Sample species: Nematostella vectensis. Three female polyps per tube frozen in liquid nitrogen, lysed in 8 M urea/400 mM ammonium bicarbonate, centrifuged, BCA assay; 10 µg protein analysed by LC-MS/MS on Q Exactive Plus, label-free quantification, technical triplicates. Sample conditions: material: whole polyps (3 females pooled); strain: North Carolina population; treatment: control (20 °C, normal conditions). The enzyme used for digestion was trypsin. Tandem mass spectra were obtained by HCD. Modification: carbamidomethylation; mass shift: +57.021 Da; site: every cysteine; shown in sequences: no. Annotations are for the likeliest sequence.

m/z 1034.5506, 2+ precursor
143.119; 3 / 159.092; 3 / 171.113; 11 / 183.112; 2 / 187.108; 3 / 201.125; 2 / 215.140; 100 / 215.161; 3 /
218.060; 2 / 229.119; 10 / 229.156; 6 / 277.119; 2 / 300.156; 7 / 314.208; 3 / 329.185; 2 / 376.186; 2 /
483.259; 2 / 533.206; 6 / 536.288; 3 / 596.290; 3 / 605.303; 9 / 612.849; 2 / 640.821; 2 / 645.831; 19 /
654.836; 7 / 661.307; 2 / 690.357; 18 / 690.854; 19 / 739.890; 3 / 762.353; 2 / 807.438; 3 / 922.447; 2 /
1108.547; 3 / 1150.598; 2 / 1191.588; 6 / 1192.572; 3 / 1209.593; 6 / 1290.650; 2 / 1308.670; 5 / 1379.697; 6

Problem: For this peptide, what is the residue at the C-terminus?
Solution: Valine, written V.

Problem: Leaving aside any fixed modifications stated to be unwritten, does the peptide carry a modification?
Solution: Negative.

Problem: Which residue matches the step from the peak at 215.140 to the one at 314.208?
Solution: Spacing 99.068 -> valine (V), residue mass 99.068.

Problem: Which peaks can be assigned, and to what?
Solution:
143.119,int(VA-CO)
159.092,imm W
171.113,int(VA)
183.112,b2-H2O+
201.125,b2+
215.140,y2+
229.119,int(ID)
277.119,int(EF)
300.156,int(AVE)
314.208,y3+
329.185,b4+
376.186,int(VEF)
483.259,b6+
807.438,b9+
1108.547,b11+
1191.588,b12-H2O+
1192.572,b12-NH3+
1209.593,b12+
1290.650,b13-H2O+
1308.670,b13+
1379.697,b14+

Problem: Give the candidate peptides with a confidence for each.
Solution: VTAGPGPNIDWTVAVEFVPV, probability 0.99

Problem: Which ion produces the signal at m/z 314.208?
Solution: m/z 314.208 is due to y3+, that is, the last 3 residues (VPV), charge 1+.

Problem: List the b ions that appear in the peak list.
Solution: b2, b4, b6, b9, b11, b12, b13 and b14.

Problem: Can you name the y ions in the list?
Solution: y2 and y3.

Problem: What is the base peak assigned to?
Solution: The m/z 215.140 peak is y2+, meaning the last 2 residues (PV), charge 1+.